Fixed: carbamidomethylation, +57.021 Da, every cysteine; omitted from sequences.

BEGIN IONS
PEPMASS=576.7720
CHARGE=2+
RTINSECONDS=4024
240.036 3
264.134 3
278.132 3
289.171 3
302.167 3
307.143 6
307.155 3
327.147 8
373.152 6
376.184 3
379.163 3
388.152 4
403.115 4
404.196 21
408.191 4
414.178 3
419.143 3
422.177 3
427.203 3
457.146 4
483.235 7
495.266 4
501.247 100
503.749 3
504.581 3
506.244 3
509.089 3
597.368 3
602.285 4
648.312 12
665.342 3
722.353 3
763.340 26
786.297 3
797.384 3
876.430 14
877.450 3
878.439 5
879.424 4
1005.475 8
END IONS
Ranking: {"FELDFPPCK": "very high, 99%"}
Modified residues: only the fixed ones
Formula: C54H77N11O15S
Matched intensity: 64%
Cleavages seen: 7 of 8
Protein match: Vitellogenin 3, phosvitinless (vtg3, A0A8D0AVN1)
Neutral mass: 1151.529 Da
Ion assignments: {"307.143": "y2", "376.184": "int. LDF", "404.196": "y3", "483.235": "y4-H2O", "501.247": "y4", "648.312": "y5", "763.340": "y6", "876.430": "y7", "1005.475": "y8"}

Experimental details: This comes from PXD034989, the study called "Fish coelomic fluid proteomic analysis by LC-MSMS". The peptides come from proteins digested with trypsin. Spectrometer: timsTOF Pro.